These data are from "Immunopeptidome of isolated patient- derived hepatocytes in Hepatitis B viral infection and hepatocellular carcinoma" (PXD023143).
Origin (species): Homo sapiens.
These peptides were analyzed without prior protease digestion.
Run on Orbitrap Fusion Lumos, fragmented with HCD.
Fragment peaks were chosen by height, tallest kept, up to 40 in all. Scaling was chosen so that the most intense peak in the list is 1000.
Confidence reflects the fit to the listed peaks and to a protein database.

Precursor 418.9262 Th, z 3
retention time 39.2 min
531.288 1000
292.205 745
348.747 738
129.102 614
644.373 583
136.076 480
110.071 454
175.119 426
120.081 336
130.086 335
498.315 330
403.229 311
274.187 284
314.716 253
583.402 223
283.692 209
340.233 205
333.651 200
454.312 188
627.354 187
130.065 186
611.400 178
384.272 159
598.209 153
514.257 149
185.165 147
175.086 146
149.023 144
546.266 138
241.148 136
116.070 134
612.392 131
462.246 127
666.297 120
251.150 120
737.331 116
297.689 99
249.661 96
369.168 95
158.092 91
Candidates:
* RVKNILQEVR: high
Modifications: none
Calculated mass: 1253.7568 Da
Intensity explained: 41%
Backbone bonds with an ion: 7 of 9
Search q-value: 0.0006
Protein's organism: Homo sapiens
Observed mass: 1253.757 Da
Residues the ladder does not order: R1-K3
Peak identities:
175.119	y(1)
274.187	y(2)
403.229	y(3)
531.288	y(4)
644.373	y(5)
384.272	b(3)
498.315	b(4)
249.661	b(4)^2+
611.400	b(5)
158.092	y(1)-17
514.257	y(4)-17
120.081	b(2)-17^2+
241.148	b(4)-17^2+
297.689	b(5)-17^2+
583.402	a(5)